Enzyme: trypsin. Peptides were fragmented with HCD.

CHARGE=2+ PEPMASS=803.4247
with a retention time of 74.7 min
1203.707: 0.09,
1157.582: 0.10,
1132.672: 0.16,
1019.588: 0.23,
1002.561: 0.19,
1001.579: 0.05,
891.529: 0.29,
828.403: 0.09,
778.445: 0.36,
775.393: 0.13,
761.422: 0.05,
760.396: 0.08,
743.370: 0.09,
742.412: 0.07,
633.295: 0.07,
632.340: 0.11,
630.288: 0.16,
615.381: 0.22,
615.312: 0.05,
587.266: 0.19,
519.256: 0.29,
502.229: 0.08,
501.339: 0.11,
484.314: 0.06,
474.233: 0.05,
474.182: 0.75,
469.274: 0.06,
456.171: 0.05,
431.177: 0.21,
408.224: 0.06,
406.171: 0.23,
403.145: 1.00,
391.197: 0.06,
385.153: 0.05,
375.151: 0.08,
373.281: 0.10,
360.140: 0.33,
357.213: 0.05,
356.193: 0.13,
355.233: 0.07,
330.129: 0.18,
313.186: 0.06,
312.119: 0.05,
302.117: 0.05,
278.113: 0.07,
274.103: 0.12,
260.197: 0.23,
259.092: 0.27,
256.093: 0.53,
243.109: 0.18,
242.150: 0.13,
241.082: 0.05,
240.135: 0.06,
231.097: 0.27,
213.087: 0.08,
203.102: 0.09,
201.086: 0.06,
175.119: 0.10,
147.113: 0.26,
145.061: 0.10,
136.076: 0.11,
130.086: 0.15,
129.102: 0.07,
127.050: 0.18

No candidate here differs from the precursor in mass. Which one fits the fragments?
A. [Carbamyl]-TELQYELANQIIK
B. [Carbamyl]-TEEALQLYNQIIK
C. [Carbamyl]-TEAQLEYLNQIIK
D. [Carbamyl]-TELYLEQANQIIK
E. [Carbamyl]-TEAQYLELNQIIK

[Carbamyl]-TEEALQLYNQIIK, choice B. Count the b and y ions that match: 7 for A, 16 for B, 8 for C, 7 for D and 7 for E.

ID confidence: 0.99
Fragment matches: 129.102 y1-H2O, 130.086 y1-NH3, 136.076 Y immonium, 145.061 b1, 147.113 y1, 201.086 internal EA, 231.097 internal EE-CO, 241.082 internal EE-H2O, 242.150 internal LQ, 243.109 internal NQ, 256.093 b2-H2O, 259.092 internal EE, 260.197 y2, 274.103 b2, 278.113 internal YN, 312.119 internal EEA-H2O, 313.186 internal ALQ, 330.129 internal EEA, 355.233 internal LQL, 356.193 internal NQI, 373.281 y3, 375.151 a3, 391.197 internal LYN, 403.145 b3, 406.171 internal YNQ, 456.171 b4-H2O, 469.274 internal NQII, 474.182 b4, 484.314 y4-NH3, 501.339 y4, 519.256 internal QLYN, 587.266 b5, 615.381 y5, 761.422 y6-NH3, 778.445 y6, 828.403 b7, 891.529 y7, 1002.561 y8-NH3, 1019.588 y8, 1132.672 y9, 1203.707 y10